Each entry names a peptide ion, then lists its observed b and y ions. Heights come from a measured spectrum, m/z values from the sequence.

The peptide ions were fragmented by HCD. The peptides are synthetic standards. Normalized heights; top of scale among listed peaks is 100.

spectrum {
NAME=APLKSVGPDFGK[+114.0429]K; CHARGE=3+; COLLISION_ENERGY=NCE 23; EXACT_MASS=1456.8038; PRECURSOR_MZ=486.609
147.11[15%] = y1
169.10[19%] = b2
297.17[11%] = y4(2+)
375.73[9%] = b8(2+)
389.25[9%] = y2
403.21[36%] = y6(2+)
431.72[26%] = y7(2+)
433.24[34%] = b9(2+)
446.27[28%] = y3
481.26[21%] = y8(2+)
506.78[9%] = b10(2+)
588.82[23%] = y10(2+)
593.34[30%] = y4
596.38[6%] = b6
645.36[100%] = y11(2+)
653.40[40%] = b7
693.89[47%] = y12(2+)
708.37[28%] = y5
805.42[6%] = y6
865.48[11%] = b9
}

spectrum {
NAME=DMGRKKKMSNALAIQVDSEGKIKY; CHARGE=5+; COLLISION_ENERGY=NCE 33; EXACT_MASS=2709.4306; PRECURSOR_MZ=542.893
182.08[40%] = y1
247.07[3%] = b2
304.69[3%] = y5(2+)
310.18[39%] = y2
369.21[2%] = y6(2+)
389.54[2%] = y10(3+)
392.87[1%] = b10(3+)
412.73[11%] = y7(2+)
416.55[26%] = b11(3+)
422.74[1%] = b7(2+)
423.26[6%] = y3
427.23[6%] = y11(3+)
454.24[19%] = b12(3+)
460.20[2%] = b4
470.24[18%] = y8(2+)
477.92[16%] = b13(3+)
488.26[2%] = b8(2+)
512.29[1%] = y14(3+)
515.62[2%] = b14(3+)
519.78[26%] = y9(2+)
531.78[3%] = b9(2+)
550.30[2%] = y15(3+)
551.36[2%] = y4
558.30[7%] = b15(3+)
583.81[22%] = y10(2+)
588.29[3%] = b5
588.80[8%] = b10(2+)
608.38[11%] = y5
624.32[100%] = b11(2+)
640.35[12%] = y11(2+)
675.87[12%] = y12(2+)
680.86[30%] = b12(2+)
708.39[8%] = y19(3+)
716.39[75%] = b6
732.41[1%] = y13(2+)
737.42[5%] = y6
772.92[9%] = b14(2+)
824.45[10%] = y7
836.95[2%] = b15(2+)
939.48[14%] = y8
1038.55[9%] = y9
}

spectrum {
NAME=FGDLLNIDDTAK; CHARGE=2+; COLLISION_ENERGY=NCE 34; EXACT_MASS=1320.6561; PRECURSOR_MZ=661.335
147.11[6%] = y1
205.10[15%] = b2
218.15[6%] = y2
319.20[17%] = y3
320.12[100%] = b3
433.21[13%] = b4
434.22[18%] = y4
546.29[3%] = b5
549.25[27%] = y5
660.34[1%] = b6
662.34[21%] = y6
776.38[54%] = y7
889.46[38%] = y8
1002.55[8%] = y9
1117.57[6%] = y10
1174.59[10%] = y11
}

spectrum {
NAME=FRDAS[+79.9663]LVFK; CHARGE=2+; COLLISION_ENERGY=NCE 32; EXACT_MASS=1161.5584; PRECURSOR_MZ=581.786
147.11[63%] = y1
294.18[100%] = y2
304.18[5%] = b2
393.25[7%] = y3
419.20[6%] = b3
490.24[4%] = b4
506.33[6%] = y4
869.39[16%] = b7
1016.46[5%] = b8
}

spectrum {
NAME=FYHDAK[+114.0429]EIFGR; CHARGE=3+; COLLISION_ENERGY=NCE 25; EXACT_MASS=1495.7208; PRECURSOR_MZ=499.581
175.12[3%] = y1
232.14[22%] = y2
246.65[5%] = y4(2+)
311.14[6%] = b2
311.17[1%] = y5(2+)
379.21[100%] = y3
432.24[8%] = y6(2+)
438.70[32%] = b6(2+)
448.20[8%] = b3
467.76[6%] = y7(2+)
492.29[71%] = y4
503.22[43%] = b7(2+)
525.27[4%] = y8(2+)
559.77[26%] = b8(2+)
563.22[13%] = b4
593.80[50%] = y9(2+)
621.34[66%] = y5
633.30[3%] = b9(2+)
634.26[13%] = b5
675.33[17%] = y10(2+)
876.40[5%] = b6
1005.44[14%] = b7
1049.54[2%] = y8
1118.53[1%] = b8
}

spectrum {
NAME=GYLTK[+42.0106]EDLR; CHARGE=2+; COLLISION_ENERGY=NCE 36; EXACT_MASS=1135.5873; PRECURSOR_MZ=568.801
175.12[14%] = y1
221.09[34%] = b2
288.20[89%] = y2
334.18[5%] = b3
351.69[5%] = y5(2+)
402.22[6%] = y6(2+)
403.23[13%] = y3
435.22[2%] = b4
458.76[1%] = y7(2+)
532.27[27%] = y4
702.38[46%] = y5
803.43[100%] = y6
916.51[48%] = y7
}

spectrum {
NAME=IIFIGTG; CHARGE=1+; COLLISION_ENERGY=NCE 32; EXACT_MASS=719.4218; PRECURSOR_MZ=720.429
177.09[8%] = y2
227.18[100%] = b2
234.11[9%] = y3
347.19[6%] = y4
374.24[78%] = b3
487.33[3%] = b4
494.26[6%] = y5
544.35[2%] = b5
}

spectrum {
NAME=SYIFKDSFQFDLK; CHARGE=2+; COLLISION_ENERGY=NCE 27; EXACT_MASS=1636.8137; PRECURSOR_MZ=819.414
147.11[27%] = y1
251.10[94%] = b2
260.20[76%] = y2
364.19[81%] = b3
375.22[18%] = y3
511.26[13%] = b4
522.29[23%] = y4
564.29[18%] = y9(2+)
637.82[55%] = y10(2+)
639.35[2%] = b5
650.35[12%] = y5
689.82[9%] = b11(2+)
694.37[72%] = y11(2+)
754.38[23%] = b6
775.90[9%] = y12(2+)
797.42[15%] = y6
841.41[7%] = b7
884.45[35%] = y7
988.48[9%] = b8
999.48[100%] = y8
1116.54[9%] = b9
1127.57[66%] = y9
1263.60[6%] = b10
1274.64[75%] = y10
1378.63[40%] = b11
1387.73[14%] = y11
1491.72[9%] = b12
}

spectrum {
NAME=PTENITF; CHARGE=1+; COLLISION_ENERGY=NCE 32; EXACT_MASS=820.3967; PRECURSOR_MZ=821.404
199.11[20%] = b2
267.13[6%] = y2
328.15[21%] = b3
442.19[100%] = b4
555.28[35%] = b5
656.33[8%] = b6
}

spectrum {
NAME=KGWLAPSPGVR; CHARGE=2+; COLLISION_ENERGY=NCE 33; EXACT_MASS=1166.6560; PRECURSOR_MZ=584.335
175.12[8%] = y1
186.12[6%] = b2
306.68[1%] = y6(2+)
372.20[13%] = b3
485.29[16%] = b4
515.29[3%] = y5
556.32[22%] = b5
612.35[100%] = y6
653.38[1%] = b6
683.38[63%] = y7
740.41[2%] = b7
796.47[35%] = y8
894.48[1%] = b9
982.55[12%] = y9
993.55[1%] = b10
1039.57[33%] = y10
}